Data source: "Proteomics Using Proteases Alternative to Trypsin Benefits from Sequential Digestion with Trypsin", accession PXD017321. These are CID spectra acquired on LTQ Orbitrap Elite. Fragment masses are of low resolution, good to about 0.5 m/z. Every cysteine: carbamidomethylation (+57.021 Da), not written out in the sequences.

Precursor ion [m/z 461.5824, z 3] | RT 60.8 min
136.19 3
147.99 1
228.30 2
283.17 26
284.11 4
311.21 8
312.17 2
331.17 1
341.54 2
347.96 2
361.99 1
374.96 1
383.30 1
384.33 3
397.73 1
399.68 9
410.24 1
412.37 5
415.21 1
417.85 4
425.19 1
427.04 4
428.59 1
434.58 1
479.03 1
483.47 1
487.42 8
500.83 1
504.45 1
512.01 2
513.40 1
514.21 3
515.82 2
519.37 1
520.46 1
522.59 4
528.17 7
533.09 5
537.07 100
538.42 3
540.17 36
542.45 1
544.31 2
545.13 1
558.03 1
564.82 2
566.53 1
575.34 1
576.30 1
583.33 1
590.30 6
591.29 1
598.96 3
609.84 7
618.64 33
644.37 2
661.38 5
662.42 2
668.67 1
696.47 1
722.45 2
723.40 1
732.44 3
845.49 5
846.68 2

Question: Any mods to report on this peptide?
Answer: None.

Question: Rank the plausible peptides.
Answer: FYVKLAAEKNAE 99%

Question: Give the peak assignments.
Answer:
Y immonium 136.19
a2 283.17
b2 311.21
y9 2+ 487.42
y10 2+ 537.07
b4 538.42
y5 590.30
y5 13C 591.29
b11 2+ or y11 2+ 618.64
y6 661.38
y6 13C 662.42
b6 722.45
b6 13C 723.40
y7 732.44
y8 845.49
y8 13C 846.68